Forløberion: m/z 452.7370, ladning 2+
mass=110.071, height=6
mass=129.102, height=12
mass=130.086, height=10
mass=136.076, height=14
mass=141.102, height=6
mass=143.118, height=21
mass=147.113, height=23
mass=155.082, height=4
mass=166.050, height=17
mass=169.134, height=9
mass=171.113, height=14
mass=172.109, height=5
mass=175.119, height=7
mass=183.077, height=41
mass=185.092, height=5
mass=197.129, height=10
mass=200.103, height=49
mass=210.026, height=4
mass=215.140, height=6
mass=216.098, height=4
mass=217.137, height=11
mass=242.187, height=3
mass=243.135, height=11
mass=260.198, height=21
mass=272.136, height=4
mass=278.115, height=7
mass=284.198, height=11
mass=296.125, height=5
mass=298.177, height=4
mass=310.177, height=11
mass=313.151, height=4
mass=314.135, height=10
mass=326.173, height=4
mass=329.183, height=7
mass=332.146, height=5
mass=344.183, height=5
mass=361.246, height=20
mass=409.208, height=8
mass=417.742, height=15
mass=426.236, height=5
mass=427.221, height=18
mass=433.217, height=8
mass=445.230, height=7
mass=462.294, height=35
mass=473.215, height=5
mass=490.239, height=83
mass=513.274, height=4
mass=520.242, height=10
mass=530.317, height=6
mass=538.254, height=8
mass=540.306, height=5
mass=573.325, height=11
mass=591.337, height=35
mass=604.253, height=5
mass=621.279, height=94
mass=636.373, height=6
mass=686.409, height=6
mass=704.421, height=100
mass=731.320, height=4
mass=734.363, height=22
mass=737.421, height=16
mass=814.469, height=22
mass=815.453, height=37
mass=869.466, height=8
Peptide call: GLIMGGSNR - very strong
PTMs: none; Calculated mass: 903.4596 Da; Mass error: -0.2 ppm; Explained intensity: 28%; Bonds covered: 5 of 8; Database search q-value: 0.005; Precursor neutral mass: 903.459 Da
Ion assignments: a(2) = 143.118, b(2) = 171.113, y(1) = 175.119, y(2)-NH3 = 272.136, b(3) = 284.198, y(4) = 433.217, y(5)-NH3 = 473.215, y(5) = 490.239, y(6)-NH3 = 604.253, y(6) = 621.279, y(7) = 734.363

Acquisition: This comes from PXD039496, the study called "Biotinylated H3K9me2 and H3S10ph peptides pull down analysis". The origin of the sample is Mus musculus. Sample details: strain: EGFP-SSC cell line; material: spermatogonial stem cell lysate; treatment: H3S10ph peptide bait; time: 48 h differentiation co-culture; extract: biotin-streptavidin peptide pull-down, on-bead digest. For digestion, trypsin was used. Run on Orbitrap Fusion Lumos. Charge deconvolution was applied to those fragments whose charge was readable.